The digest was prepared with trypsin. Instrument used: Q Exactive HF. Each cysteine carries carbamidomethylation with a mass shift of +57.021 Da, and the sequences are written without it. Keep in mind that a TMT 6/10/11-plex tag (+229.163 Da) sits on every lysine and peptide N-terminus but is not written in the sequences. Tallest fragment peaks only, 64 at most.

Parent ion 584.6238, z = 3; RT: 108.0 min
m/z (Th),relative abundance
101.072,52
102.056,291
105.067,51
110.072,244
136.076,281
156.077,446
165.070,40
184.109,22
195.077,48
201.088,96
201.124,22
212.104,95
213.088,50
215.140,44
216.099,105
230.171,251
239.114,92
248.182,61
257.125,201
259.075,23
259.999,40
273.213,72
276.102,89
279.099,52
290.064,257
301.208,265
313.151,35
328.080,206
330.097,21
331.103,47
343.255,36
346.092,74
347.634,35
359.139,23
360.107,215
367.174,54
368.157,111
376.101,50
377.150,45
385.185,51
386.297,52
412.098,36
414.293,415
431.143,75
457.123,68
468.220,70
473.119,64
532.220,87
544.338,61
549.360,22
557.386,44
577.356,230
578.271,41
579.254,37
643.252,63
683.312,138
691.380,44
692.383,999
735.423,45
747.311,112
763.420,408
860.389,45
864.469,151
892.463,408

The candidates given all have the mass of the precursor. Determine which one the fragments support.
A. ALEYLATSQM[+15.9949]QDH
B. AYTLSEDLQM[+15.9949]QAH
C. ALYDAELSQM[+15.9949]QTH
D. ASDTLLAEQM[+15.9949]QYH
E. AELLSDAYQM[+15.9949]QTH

Candidate C: ALYDAELSQM[+15.9949]QTH.

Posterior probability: 99%
Annotated peaks: 101.072 (Imm-Q), 102.056 (Imm-E), 110.072 (Imm-H), 136.076 (Imm-Y), 156.077 (y1), 201.088 (int. AE), 201.124 (int. LS), 216.099 (int. SQ), 230.171 (cleaved tag), 239.114 (y2-H2O), 257.125 (y2), 273.213 (a1), 276.102 (int. QM[+15.9949]), 279.099 (int. YD), 301.208 (b1), 359.139 (int. M[+15.9949]QT-H2O), 367.174 (y3-H2O), 368.157 (y3-NH3), 377.150 (int. M[+15.9949]QT), 385.185 (y3), 386.297 (a2), 414.293 (b2), 468.220 (y4-CH4SO), 532.220 (y4), 549.360 (a3), 577.356 (b3), 579.254 (y10-H2O++), 643.252 (y5-NH3), 683.312 (y6-CH4SO), 692.383 (b4), 735.423 (a5), 747.311 (y6), 763.420 (b5), 860.389 (y7), 864.469 (a6), 892.463 (b6)